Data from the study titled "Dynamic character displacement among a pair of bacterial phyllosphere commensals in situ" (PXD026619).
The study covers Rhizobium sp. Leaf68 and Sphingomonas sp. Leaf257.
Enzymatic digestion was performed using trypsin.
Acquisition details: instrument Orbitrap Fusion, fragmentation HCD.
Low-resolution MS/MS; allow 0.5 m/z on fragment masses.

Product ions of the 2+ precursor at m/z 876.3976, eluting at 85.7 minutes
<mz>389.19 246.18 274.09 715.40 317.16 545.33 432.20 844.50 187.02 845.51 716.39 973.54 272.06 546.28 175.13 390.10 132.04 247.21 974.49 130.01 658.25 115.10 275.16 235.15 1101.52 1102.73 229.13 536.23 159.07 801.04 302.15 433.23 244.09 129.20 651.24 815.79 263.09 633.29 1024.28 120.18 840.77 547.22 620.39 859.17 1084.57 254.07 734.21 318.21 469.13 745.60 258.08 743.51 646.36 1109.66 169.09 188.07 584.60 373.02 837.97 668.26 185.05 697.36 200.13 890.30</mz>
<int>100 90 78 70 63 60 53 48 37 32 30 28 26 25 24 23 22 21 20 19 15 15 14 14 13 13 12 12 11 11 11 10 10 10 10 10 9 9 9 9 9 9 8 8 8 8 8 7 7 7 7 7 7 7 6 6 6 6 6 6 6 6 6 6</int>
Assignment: SWDFDQEEGILDAAR
Confidence: 99%
Also possible: none
Mods: none; Monoisotopic mass: 1750.7798 Da; Error: +0.5 ppm; Matched intensity: 69%; Backbone bonds with an ion: 13 of 14; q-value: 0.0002; Neutral mass: 1750.781 Da; Order taken from the database: S1-W2
Fragment annotation: y1+ = 175.13, y2+ = 246.18, y3+ = 317.16, y4+ = 432.20, y5+ = 545.33, y6+ = 658.25, y7+ = 715.40, y8+ = 844.50, y9+ = 973.54, y10+ = 1101.52, b2+ = 274.09, b3+ = 389.19, b4+ = 536.23, b5+ = 651.24, y2-NH3+ = 229.13, y7-H2O+ = 697.36, y10-NH3+ = 1084.57, b5-H2O+ = 633.29, b7-H2O+ = 890.30, imm. F = 120.18, imm. W = 159.07, b3+ iso1 = 390.10, y4+ iso1 = 433.23, y5+ iso1 = 546.28, y7+ iso1 = 716.39, y8+ iso1 = 845.51, y9+ iso1 = 974.49